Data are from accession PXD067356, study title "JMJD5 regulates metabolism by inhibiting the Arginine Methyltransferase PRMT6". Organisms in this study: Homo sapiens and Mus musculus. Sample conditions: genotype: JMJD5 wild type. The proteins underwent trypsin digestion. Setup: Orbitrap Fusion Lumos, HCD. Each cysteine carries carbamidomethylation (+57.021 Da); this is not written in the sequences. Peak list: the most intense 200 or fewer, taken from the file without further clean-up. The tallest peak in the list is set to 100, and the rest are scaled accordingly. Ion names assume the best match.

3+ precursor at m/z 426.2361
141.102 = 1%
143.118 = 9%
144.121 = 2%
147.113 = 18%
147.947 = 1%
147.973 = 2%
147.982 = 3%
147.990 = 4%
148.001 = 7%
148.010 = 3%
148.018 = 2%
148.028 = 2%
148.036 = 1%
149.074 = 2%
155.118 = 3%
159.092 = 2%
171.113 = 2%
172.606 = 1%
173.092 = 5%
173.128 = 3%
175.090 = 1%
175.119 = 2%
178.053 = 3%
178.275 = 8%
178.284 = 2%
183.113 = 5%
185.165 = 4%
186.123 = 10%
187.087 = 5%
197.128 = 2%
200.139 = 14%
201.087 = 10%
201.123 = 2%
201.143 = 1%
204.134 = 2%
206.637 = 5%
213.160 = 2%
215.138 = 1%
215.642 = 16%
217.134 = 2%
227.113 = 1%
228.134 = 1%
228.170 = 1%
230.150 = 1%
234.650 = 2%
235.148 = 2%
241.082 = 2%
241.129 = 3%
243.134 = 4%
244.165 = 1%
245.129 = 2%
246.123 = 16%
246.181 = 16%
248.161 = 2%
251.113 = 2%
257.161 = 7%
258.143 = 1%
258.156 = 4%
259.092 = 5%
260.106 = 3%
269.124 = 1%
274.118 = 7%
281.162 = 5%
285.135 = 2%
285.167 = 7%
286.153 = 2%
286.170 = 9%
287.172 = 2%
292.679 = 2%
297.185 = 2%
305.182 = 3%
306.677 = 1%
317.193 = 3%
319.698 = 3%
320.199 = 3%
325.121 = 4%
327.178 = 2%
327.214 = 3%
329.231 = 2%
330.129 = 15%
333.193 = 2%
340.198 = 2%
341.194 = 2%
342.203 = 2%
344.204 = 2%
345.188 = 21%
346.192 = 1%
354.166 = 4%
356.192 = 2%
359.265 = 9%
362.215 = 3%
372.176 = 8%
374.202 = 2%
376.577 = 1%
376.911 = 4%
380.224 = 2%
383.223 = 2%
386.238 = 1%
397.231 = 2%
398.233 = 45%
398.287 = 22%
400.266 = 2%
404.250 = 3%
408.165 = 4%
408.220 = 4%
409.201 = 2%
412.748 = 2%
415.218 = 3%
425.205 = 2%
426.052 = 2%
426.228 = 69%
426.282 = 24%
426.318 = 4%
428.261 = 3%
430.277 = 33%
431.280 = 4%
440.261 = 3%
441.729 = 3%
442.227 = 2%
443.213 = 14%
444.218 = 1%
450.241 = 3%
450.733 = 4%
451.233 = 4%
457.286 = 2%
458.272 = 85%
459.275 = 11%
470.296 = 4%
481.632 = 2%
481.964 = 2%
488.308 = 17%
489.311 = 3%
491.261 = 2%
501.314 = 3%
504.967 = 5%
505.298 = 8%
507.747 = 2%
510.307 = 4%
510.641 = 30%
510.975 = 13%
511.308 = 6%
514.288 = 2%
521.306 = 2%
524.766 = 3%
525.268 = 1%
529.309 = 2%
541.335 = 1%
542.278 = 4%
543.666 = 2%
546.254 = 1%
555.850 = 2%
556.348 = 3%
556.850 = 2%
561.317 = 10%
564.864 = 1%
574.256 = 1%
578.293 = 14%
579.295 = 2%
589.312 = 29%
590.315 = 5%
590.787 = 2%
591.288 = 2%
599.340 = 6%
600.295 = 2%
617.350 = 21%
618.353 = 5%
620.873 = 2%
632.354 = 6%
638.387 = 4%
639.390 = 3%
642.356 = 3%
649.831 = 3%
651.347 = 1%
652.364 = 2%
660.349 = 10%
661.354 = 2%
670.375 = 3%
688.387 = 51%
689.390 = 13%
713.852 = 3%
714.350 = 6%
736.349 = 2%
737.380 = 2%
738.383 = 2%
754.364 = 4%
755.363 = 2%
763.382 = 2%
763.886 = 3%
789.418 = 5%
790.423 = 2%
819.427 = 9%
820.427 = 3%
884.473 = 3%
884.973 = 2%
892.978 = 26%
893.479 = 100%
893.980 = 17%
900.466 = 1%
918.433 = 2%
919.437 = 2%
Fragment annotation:
  147.113 y1+ +K
  246.181 y2+ +V
  359.265 y3+ +L
  488.308 y4+ +E
  617.350 y5+ +E
  688.387 y6+ +A
  819.427 y7+ +M
  258.156 b2+ +TR
  345.188 b3+ +S
  458.272 b4+ +I
  589.312 b5+ +M
  660.349 b6+ +A
  918.433 b8+ +EE
  228.170 y2-H2O+
  470.296 y4-H2O+
  599.340 y5-H2O+
  670.375 y6-H2O+
  241.129 b2-NH3+
  327.178 b3-H2O+
  440.261 b4-H2O+
  286.153 b5-H2O++
  507.747 b9-NH3++
  317.193 a3+
  430.277 a4+
  561.317 a5+
  632.354 a6+
  330.129 int AEE
  342.203 int ELV
  354.166 int EEL-H2O
  372.176 int EEL
  443.213 int AEEL
  346.192 b3+ M+1
  431.280 a4+ M+1
  444.218 int AEEL M+1
  459.275 b4+ M+1
  489.311 y4+ M+1
  590.315 b5+ M+1
  618.353 y5+ M+1
  661.354 b6+ M+1
  689.390 y6+ M+1
  820.427 y7+ M+1
  919.437 b8+ M+1
What it could be:
1) TRSIMAEELVK [very strong, 99%]
Mods: none; Calculated mass: 1275.6857 Da; Error: +0.6 ppm; Matched intensity: 36%; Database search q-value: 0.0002; Precursor neutral mass: 1275.686 Da; Residues the ladder does not order: T1-R2